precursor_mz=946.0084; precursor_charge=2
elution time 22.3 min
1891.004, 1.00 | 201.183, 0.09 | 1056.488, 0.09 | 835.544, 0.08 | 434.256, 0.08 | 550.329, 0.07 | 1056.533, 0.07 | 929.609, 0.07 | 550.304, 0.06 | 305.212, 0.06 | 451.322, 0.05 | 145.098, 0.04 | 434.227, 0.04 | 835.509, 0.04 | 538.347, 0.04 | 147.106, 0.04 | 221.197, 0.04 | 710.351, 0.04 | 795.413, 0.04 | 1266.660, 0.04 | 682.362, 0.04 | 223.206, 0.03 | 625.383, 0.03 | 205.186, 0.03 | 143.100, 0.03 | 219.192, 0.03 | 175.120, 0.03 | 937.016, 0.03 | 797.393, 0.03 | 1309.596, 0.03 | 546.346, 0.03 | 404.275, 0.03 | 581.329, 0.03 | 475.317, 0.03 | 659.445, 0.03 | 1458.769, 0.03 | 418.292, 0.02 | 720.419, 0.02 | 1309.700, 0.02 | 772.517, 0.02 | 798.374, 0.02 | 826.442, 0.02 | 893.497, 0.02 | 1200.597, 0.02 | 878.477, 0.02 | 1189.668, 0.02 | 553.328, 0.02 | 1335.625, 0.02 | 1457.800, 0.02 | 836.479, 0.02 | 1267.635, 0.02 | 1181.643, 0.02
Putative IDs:
1. (itraq8)-EFESMQPLSSK(itraq8), 99%
PTMs: an iTRAQ 8-plex tag on the N-terminus and an iTRAQ 8-plex tag on K11
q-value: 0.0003
Measured neutral mass: 1890.002 Da
Interpreted peaks: whole tag 305.212, b(1) 434.256, y(1) 451.322, y(2) 538.347, a(2) 553.328, b(2) 581.329, y(3) 625.383, a(3) 682.362, b(3) 710.351, b(4) 797.393, y(5) 835.509, prec-H2O++ 937.016, b(6) 1056.488, y(8) 1181.643, b(9)-H2O 1335.625, prec 1891.004

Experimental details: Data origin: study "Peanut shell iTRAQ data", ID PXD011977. The biological source of the sample is Arachis hypogaea. Recorded for this sample: run type: fraction series; material: shell; extract: high-pH reversed-phase peptide fraction; itraq channels: mixed treatment conditions. The sample was digested using trypsin. Note that the instrument was TripleTOF 5600.